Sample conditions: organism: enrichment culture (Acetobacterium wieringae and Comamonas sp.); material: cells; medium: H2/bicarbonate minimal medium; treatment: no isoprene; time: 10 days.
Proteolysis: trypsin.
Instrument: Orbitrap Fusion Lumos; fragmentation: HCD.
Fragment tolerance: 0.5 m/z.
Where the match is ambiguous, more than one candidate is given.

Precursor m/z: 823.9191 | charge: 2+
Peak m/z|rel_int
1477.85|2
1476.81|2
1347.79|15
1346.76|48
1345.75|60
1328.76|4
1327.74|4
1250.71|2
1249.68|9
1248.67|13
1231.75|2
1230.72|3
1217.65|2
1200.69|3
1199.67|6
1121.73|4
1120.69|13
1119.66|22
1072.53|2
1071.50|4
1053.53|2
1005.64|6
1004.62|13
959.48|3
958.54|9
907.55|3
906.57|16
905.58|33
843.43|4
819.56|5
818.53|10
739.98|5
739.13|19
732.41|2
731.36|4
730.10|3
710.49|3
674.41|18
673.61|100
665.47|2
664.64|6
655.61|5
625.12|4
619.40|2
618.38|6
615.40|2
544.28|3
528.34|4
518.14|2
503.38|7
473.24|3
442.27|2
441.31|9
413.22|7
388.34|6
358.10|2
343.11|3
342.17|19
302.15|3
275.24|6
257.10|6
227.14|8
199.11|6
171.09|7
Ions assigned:
275.24 → y2
388.34 → y3
503.38 → y4
618.38 → y5
731.36 → y6
818.53 → y7
905.58 → y8
1004.62 → y9
1119.66 → y10
1248.67 → y11
1345.75 → y12
673.61 → y12^2
1476.81 → y13
739.13 → y13^2
171.09 → b2
302.15 → b3
528.34 → b5
1230.72 → y11-H2O
1327.74 → y12-H2O
1328.76 → y12-NH3
615.40 → a6
619.40 → y5 M+1
732.41 → y6 M+1
819.56 → y7 M+1
906.57 → y8 M+1
1005.64 → y9 M+1
1120.69 → y10 M+1
1249.68 → y11 M+1
1346.76 → y12 M+1
1477.85 → y13 M+1
Peptide: GLMPEDVSSLDDLKK
Posterior probability: 99%
Modifications: none
Chemical formula: C70H119N17O26S
Monoisotopic mass: 1645.8233 Da
Mass error: +0.2 ppm
Backbone bonds with an ion: 12 of 14
Observed mass: 1645.824 Da
Order not shown by the fragments: G1-L2